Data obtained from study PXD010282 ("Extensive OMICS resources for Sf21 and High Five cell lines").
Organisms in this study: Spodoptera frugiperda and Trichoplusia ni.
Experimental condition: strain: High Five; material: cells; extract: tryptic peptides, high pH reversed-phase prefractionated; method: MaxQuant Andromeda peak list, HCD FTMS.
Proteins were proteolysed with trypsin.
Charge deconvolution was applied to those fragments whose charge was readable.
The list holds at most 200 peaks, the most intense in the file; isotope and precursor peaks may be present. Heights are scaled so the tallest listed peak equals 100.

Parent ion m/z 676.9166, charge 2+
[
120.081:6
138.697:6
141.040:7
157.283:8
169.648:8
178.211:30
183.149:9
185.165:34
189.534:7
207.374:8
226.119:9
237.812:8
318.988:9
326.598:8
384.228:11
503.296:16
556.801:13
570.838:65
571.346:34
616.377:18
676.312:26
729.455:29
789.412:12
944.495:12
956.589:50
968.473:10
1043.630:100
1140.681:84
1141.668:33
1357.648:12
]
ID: VLPSGGLLITNLR [secure, 99%]
Molecular formula: C61H109N17O17
Mass error: -0.1 ppm
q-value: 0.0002
Taxon: Trichoplusia ni
Measured neutral mass: 1351.819 Da
Residues the ladder does not order: V1-L2, G5-L7, T10-R13
What each peak is:
mz,ion
503.296,y4
616.377,y5 +I
729.455,y6 +L
956.589,y9 +GGL
1043.630,y10 +S
1140.681,y11 +P
570.838,y11(2+)
185.165,a2